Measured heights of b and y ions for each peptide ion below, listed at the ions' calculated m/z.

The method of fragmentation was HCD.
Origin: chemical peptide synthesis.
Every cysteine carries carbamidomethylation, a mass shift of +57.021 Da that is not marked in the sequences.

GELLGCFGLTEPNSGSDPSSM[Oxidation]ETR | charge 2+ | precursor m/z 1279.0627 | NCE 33
1610.6599 = 89 = y(15)
1509.6122 = 53 = y(14)
1380.5696 = 371 = y(13)
1169.4739 = 42 = y(11)
1082.4419 = 59 = y(10)
1025.4204 = 36 = y(9)
834.3815 = 57 = b(8)
823.3615 = 999 = y(7)
639.2767 = 63 = y(5)
470.2609 = 33 = b(5)
413.2395 = 79 = b(4)
405.2092 = 72 = y(3)
300.1554 = 433 = b(3)
276.1666 = 265 = y(2)
187.0713 = 321 = b(2)
175.1190 = 198 = y(1)

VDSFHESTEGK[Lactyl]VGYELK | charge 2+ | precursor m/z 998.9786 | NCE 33
1737.7603 = 91 = b(15)
1548.7540 = 271 = y(13)
1445.6543 = 85 = b(13)
1411.6951 = 554 = y(12)
1388.6328 = 269 = b(12)
1289.5645 = 570 = b(11)
1282.6525 = 812 = y(11)
1195.6205 = 177 = y(10)
1094.5729 = 113 = y(9)
1089.4484 = 278 = b(10)
1032.4269 = 226 = b(9)
965.5302 = 365 = y(8)
908.5088 = 118 = y(7)
903.3843 = 77 = b(8)
891.9308 = 76 = y(15)++
802.3366 = 318 = b(7)
774.8807 = 411 = y(13)++
715.3046 = 789 = b(6)
708.3926 = 547 = y(6)
706.3512 = 80 = y(12)++
645.2858 = 98 = b(11)++
609.3243 = 999 = y(5)
586.2620 = 553 = b(5)
552.3028 = 229 = y(4)
449.2031 = 145 = b(4)
389.2395 = 271 = y(3)
302.1347 = 305 = b(3)
260.1969 = 926 = y(2)
215.1026 = 240 = b(2)
147.1128 = 719 = y(1)

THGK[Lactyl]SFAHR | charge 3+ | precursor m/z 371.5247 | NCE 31
874.4530 = 8 = y(7)
817.4315 = 3 = y(6)
730.3519 = 55 = b(6)
617.3154 = 382 = y(5)
583.2834 = 309 = b(5)
530.2834 = 246 = y(4)
506.2596 = 73 = y(8)++
496.2514 = 151 = b(4)
437.7301 = 238 = y(7)++
409.2194 = 27 = y(6)++
383.2150 = 708 = y(3)
312.1779 = 416 = y(2)
309.1613 = 118 = y(5)++
296.1353 = 30 = b(3)
292.1454 = 150 = b(5)++
265.6453 = 92 = y(4)++
248.6293 = 46 = b(4)++
239.1139 = 497 = b(2)
192.1111 = 155 = y(3)++
175.1190 = 999 = y(1)
156.5926 = 140 = y(2)++

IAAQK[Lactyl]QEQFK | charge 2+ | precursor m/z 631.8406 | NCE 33
1149.5898 = 487 = y(9)
1078.5527 = 828 = y(8)
1007.5156 = 260 = y(7)
879.4570 = 999 = y(6)
679.3409 = 498 = y(5)
551.2824 = 331 = y(4)
539.7800 = 118 = y(8)++
504.2614 = 154 = y(7)++
422.2398 = 147 = y(3)
294.1812 = 299 = y(2)
256.1656 = 143 = b(3)
185.1284 = 788 = b(2)
147.1128 = 428 = y(1)

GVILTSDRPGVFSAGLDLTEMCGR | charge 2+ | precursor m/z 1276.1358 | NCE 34
1709.7986 = 319 = y(16)
1685.8857 = 463 = b(17)
1570.8588 = 47 = b(16)
1456.6559 = 106 = y(13)
1309.5875 = 124 = y(12)
1242.6841 = 50 = b(12)
1222.5554 = 40 = y(11)
1151.5183 = 78 = y(10)
1095.6157 = 48 = b(11)
1094.4969 = 48 = y(9)
981.4128 = 73 = y(8)
933.4535 = 999 = y(17)++
866.3859 = 874 = y(7)
842.4730 = 208 = b(8)
753.3018 = 66 = y(6)
652.2542 = 71 = y(5)
523.2115 = 257 = y(4)
392.1711 = 55 = y(3)
383.2653 = 62 = b(4)
270.1812 = 293 = b(3)
232.1404 = 71 = y(2)
175.1190 = 221 = y(1)
157.0972 = 41 = b(2)

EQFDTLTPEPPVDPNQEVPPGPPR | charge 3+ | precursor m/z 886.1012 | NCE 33
1595.8176 = 34 = y(15)
1498.7649 = 74 = y(14)
1401.7122 = 24 = y(13)
1354.6525 = 6 = b(12)
1302.6437 = 107 = y(12)
1187.6167 = 481 = y(11)
1090.5640 = 49 = y(10)
1061.4786 = 16 = b(9)
961.9839 = 15 = y(18)++
932.4360 = 9 = b(8)
911.4601 = 6 = y(17)++
848.4625 = 131 = y(8)
835.3832 = 72 = b(7)
798.4125 = 844 = y(15)++
749.8860 = 44 = y(14)++
734.3356 = 46 = b(6)
719.4199 = 206 = y(7)
651.8255 = 9 = y(12)++
621.2515 = 26 = b(5)
620.3515 = 999 = y(6)
594.3120 = 37 = y(11)++
523.2987 = 170 = y(5)
520.2038 = 14 = b(4)
426.2459 = 59 = y(4)
405.1768 = 14 = b(3)
369.2245 = 51 = y(3)
310.6794 = 190 = y(6)++
272.1717 = 10 = y(2)
262.1530 = 52 = y(5)++
258.1085 = 86 = b(2)
185.1159 = 4 = y(3)++
175.1190 = 18 = y(1)

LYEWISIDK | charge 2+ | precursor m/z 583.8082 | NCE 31
1053.5251 = 348 = y(8)
890.4618 = 803 = y(7)
792.3926 = 31 = b(6)
761.4192 = 482 = y(6)
592.2766 = 72 = b(4)
575.3399 = 351 = y(5)
527.2662 = 37 = y(8)++
462.2558 = 999 = y(4)
406.1973 = 125 = b(3)
381.2133 = 28 = y(6)++
375.2238 = 155 = y(3)
288.1736 = 11 = y(5)++
277.1547 = 525 = b(2)
262.1397 = 346 = y(2)
147.1128 = 226 = y(1)

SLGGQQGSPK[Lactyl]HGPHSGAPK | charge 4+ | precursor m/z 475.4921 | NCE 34
887.4482 = 572 = y(9)
750.3893 = 784 = y(8)
720.8525 = 449 = b(14)++
693.3679 = 167 = y(7)
664.8389 = 679 = y(13)++
636.3282 = 222 = y(12)++
592.8122 = 888 = y(11)++
480.9041 = 152 = b(14)+++
459.2562 = 170 = y(5)
444.2278 = 316 = y(9)++
372.2242 = 143 = y(4)
315.2027 = 101 = y(3)
258.1448 = 140 = b(3)
244.1656 = 999 = y(2)
201.1234 = 591 = b(2)
147.1128 = 220 = y(1)

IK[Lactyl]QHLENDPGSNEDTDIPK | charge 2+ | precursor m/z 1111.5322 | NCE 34
1865.8148 = 102 = b(16)
1172.5430 = 438 = y(11)
1050.5215 = 674 = b(8)
935.4945 = 96 = b(7)
821.4516 = 198 = b(6)
692.4090 = 159 = b(5)
579.3250 = 211 = b(4)
573.3243 = 79 = y(5)
442.2660 = 136 = b(3)
357.2496 = 146 = y(3)
314.2074 = 161 = b(2)
244.1656 = 999 = y(2)
147.1128 = 192 = y(1)

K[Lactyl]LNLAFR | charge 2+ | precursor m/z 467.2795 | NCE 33
733.4355 = 663 = y(6)
620.3515 = 999 = y(5)
541.3344 = 18 = b(4)
506.3085 = 236 = y(4)
428.2504 = 131 = b(3)
393.2245 = 220 = y(3)
322.1874 = 78 = y(2)
314.2074 = 286 = b(2)
175.1190 = 311 = y(1)

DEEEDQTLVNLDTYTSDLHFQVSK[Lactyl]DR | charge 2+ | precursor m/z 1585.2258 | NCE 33
1768.8501 = 284 = y(14)
1667.8024 = 292 = y(13)
1504.7390 = 246 = y(12)
1403.6914 = 330 = y(11)
1201.6324 = 647 = y(9)
1088.5483 = 781 = y(8)
951.4894 = 999 = y(7)
847.2952 = 526 = b(7)
804.4210 = 739 = y(6)
746.2475 = 270 = b(6)
676.3624 = 387 = y(5)
618.1890 = 367 = b(5)
577.2940 = 605 = y(4)
503.1620 = 396 = b(4)
374.1194 = 403 = b(3)
290.1459 = 225 = y(2)
245.0768 = 327 = b(2)
175.1190 = 452 = y(1)

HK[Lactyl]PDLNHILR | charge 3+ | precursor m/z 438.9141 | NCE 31
977.5527 = 45 = y(8)
914.4479 = 9 = b(7)
880.4999 = 90 = y(7)
777.3890 = 304 = b(6)
765.4730 = 75 = y(6)
663.3461 = 431 = b(5)
652.3889 = 329 = y(5)
589.3380 = 119 = y(9)++
550.2620 = 417 = b(4)
538.3460 = 378 = y(4)
489.2800 = 607 = y(8)++
457.7276 = 38 = b(7)++
440.7536 = 59 = y(7)++
401.2871 = 508 = y(3)
383.2401 = 214 = y(6)++
338.1823 = 999 = b(2)
332.1767 = 58 = b(5)++
326.6981 = 59 = y(5)++
288.2030 = 426 = y(2)
275.6346 = 93 = b(4)++
269.6766 = 558 = y(4)++
201.1472 = 6 = y(3)++
175.1190 = 713 = y(1)

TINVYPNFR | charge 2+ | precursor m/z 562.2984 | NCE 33
949.4778 = 136 = b(8)
909.4577 = 897 = y(7)
795.4148 = 118 = y(6)
696.3464 = 554 = y(5)
533.2831 = 470 = y(4)
329.1819 = 194 = b(3)
322.1874 = 39 = y(2)
267.1452 = 30 = y(4)++
215.1390 = 999 = b(2)
175.1190 = 675 = y(1)

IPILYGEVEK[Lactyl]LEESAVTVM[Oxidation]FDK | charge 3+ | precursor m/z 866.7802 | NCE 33
1327.7507 = 282 = b(11)
1271.5824 = 325 = y(11)
1214.6667 = 683 = b(10)
1142.5398 = 400 = y(10)
1014.5506 = 951 = b(9)
1013.4972 = 351 = y(9)
926.4652 = 502 = y(8)
885.5081 = 480 = b(8)
855.4280 = 619 = y(7)
786.4396 = 573 = b(7)
756.3597 = 999 = y(6)
655.3120 = 317 = y(5)
556.2436 = 545 = y(4)
437.3122 = 197 = b(4)
409.2082 = 467 = y(3)
324.2282 = 521 = b(3)
211.1441 = 545 = b(2)
147.1128 = 967 = y(1)